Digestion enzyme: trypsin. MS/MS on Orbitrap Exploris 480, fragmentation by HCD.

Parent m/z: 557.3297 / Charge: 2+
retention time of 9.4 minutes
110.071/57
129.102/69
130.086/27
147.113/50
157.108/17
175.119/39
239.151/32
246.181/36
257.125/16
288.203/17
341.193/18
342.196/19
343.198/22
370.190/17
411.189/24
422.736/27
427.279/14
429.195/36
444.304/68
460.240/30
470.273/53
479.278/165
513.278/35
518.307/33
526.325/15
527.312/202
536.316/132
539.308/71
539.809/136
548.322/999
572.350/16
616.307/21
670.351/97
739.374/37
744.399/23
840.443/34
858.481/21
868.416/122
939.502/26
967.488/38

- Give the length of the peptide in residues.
  Residues: 9.

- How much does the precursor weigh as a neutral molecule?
  Neutral mass = 2 × (m/z − 1.00728) = 1112.645 Da.

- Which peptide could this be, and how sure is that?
  VREIGDRIR (very high, 99%)

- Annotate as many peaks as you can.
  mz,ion
175.119,y1
288.203,y2
444.304,y3
858.481,y7
670.351,b6
470.273,b8²⁺
157.108,y1-H2O
427.279,y3-NH3
239.151,b2-NH3
548.322,precursor-H2O²⁺

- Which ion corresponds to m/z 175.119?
  The ion at m/z 175.119 is y1, corresponding to the last residue (R), charge 1+.